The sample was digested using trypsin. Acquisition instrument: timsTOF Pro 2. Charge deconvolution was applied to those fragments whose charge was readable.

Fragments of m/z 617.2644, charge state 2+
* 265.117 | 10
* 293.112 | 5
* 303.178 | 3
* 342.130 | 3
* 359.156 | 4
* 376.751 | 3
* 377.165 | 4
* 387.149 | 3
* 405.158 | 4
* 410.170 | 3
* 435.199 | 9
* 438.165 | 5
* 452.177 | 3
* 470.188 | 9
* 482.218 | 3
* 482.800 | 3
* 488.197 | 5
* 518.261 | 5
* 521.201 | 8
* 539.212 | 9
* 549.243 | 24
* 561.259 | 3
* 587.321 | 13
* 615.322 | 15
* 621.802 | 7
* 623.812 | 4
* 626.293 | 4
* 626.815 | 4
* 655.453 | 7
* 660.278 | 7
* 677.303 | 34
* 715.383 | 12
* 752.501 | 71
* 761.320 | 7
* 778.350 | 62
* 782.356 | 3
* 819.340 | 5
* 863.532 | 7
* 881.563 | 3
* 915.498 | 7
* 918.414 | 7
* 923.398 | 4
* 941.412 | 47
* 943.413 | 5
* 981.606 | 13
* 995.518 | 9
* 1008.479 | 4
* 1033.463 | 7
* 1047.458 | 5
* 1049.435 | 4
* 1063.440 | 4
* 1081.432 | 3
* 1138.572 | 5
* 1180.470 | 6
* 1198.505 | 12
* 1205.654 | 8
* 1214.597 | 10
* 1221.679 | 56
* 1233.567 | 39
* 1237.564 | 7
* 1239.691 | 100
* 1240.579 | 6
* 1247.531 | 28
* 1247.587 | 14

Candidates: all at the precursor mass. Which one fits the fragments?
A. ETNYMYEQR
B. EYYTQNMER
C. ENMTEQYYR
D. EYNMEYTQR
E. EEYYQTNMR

Answer: B
b and y ions matched: 1 for A, 6 for B, 0 for C, 3 for D and 0 for E.

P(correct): 99%
Fragment ions:
y6: 778.350
y7: 941.412
y5: 677.303
y4: 549.243
a2: 265.117
b4-18: 539.212
y3: 435.199
y6-17: 761.320
y5-17: 660.278
b2: 293.112
b3-18: 438.165
y7-18: 923.398